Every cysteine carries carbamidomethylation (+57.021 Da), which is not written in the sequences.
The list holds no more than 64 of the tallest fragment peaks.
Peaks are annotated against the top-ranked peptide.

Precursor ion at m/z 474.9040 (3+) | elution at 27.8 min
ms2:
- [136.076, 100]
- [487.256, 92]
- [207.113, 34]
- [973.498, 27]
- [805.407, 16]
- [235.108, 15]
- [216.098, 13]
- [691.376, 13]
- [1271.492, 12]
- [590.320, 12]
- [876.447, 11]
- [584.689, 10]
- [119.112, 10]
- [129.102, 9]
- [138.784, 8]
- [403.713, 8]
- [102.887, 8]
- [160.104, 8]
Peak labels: 590.320 is y5; 691.376 is y6 +T; 805.407 is y7 +N; 876.447 is y8 +A; 973.498 is y9 +P; 487.256 is y9^2+; 235.108 is b2 +YA; 207.113 is a2; 216.098 is internal-TN; 136.076 is imm(Y)
Potential peptides:
- YATNPANTSKAER: 0.99
Modified residues: none; Formula: C59H95N19O22; Precursor mass error: +0.2 ppm; Share of listed intensity explained: 82%; Bond coverage: 6 of 12; Precursor neutral mass: 1421.690 Da; Order not fixed by the main ion series: Y1-A2, T3-N4, S9-R13

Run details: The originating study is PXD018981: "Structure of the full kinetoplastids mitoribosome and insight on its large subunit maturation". Species in the dataset: Leishmania tarentolae and Trypanosoma cruzi cruzi. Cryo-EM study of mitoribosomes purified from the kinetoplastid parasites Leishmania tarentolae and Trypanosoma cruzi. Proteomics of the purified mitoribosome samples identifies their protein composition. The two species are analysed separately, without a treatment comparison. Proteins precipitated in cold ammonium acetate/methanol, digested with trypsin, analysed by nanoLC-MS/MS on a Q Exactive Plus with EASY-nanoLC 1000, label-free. The proteins had been digested by trypsin.